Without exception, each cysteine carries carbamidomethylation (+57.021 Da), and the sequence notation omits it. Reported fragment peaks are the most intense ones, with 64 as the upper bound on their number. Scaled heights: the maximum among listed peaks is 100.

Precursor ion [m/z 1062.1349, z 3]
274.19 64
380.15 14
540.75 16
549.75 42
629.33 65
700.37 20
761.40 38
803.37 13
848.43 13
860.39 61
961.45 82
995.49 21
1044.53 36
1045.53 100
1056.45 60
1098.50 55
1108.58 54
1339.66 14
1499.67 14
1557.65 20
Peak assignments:
mz,ion
274.19,y_2
629.33,y_5
700.37,y_6
860.39,y_7
961.45,y_8
1098.50,y_9
549.75,y_9²⁺
1557.65,y_13
761.40,b_6
848.43,b_7
995.49,b_8
1108.58,b_9
1339.66,b_11
1499.67,b_12
540.75,y_9-H2O²⁺
1056.45,parent-NH3³⁺
Match: VYRNEVSFICACQCNGQHTCAPEEVR 99%
Formula: C130H202N42O44S4
Bonds covered: 13 of 25
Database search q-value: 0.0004
Taxon: Dreissena polymorpha
Neutral mass: 3183.383 Da
Residues whose order the peaks leave open: V1-V6, C10-A11, C14-Q17, P22-E24, V25-R26

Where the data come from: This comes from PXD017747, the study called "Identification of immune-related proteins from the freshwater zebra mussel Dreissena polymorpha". Sampled organism(s): Dreissena polymorpha. Digest: trypsin. MS/MS acquired on Q Exactive HF.